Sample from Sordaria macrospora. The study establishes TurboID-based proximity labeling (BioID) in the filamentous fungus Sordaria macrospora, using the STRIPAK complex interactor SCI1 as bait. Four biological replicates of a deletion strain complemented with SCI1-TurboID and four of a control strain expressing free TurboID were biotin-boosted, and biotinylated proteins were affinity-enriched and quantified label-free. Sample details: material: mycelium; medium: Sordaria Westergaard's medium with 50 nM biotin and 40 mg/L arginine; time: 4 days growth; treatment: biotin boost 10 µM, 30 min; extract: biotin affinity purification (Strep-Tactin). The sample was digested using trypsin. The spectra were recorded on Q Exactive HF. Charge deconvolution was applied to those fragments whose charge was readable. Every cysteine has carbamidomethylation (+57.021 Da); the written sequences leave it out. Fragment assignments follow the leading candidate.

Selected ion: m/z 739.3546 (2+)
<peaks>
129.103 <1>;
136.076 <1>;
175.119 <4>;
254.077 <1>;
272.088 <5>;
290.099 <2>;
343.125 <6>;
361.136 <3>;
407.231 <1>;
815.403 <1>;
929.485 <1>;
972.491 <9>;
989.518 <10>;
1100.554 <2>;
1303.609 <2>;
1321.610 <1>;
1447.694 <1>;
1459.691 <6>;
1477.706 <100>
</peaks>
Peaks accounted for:
- y1 +R, 175.12
- y8, 989.52
- b3 +(+27.99)-SSS, 290.10
- b4 +A, 361.14
- y8-NH3, 972.49
- y9-NH3, 1100.55
- b3-H2O, 272.09
- b4-H2O, 343.13
- p, 1477.71
Call: (+27.99)-SSSAQPFGEEVRR
ID confidence: 0.20
Lower-ranked matches: SS(+27.99)SAQPFGEEVRR, 0.05; SSS(+27.99)AQPFGEEVRR, 0.05; S(+27.99)SSAQPFGEEVRR, 0.05